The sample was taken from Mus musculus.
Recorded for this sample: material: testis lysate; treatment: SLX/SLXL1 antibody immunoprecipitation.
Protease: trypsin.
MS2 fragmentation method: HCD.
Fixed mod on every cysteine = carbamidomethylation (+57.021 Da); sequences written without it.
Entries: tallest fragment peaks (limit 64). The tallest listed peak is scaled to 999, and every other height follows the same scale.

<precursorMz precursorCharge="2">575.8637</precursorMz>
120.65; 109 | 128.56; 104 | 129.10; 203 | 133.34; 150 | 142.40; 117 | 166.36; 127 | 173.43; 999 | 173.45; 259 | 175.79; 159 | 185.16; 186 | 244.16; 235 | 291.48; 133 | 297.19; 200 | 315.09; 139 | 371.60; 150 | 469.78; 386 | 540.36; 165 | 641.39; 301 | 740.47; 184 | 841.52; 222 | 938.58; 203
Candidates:
* VIPTVTPAKPK (99%)
Chemical formula: C54H95N13O14
Calculated monoisotopic mass: 1149.7121 Da
Precursor error: +0.6 ppm
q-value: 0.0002
Protein match: Zinc finger protein 318 (Znf318, Q99PP2)
Protein positions: 860-870
Organism: Mus musculus
Stretches of unproven order: V1-I2, P7-K9, P10-K11
Peak labels: 129.10 y1-H2O; 185.16 a2; 244.16 y2; 297.19 internal PAK; 469.78 y9^2; 540.36 y5; 641.39 y6; 740.47 y7; 841.52 y8; 938.58 y9